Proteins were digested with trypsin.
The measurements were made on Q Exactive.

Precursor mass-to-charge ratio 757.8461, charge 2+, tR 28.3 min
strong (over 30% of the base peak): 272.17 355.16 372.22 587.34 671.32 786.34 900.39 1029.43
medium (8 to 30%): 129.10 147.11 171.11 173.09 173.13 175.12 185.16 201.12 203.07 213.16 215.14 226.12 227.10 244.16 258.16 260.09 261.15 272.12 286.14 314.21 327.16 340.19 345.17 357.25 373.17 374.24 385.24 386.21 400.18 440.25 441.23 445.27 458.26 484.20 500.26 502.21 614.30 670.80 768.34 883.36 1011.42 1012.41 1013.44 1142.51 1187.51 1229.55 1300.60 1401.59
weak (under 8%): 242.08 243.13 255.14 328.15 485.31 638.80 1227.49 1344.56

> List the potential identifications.
IGDSLENN(deam)GNNNPR - 0.99

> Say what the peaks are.
y9 (1029.43), y8 (900.39), y6 (671.32), y2 (272.17), y7 (786.34), b4-H2O (355.16), y10 (1142.51), b4 (373.17), y1 (175.12), internal-GDS (260.09), internal-SL (201.12), b2 (171.11), a4 (345.17), y3 (386.21), b3 (286.14), y9-NH3 (1012.41), y9-H2O (1011.42), y13 (1401.59), internal-SL-CO (173.13), internal-LE-CO (215.14), y11 (1229.55), internal-DS (203.07), y4 (500.26), y5 (614.30), internal-LE (243.13), internal-GDS-H2O (242.08), y2-NH3 (255.14)

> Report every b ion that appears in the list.
b2, b3 and b4.

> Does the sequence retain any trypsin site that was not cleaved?
No site was missed.

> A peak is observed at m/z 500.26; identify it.
You are looking at y4 at m/z 500.26, which corresponds to the last 4 residues (NNPR), charge 1+.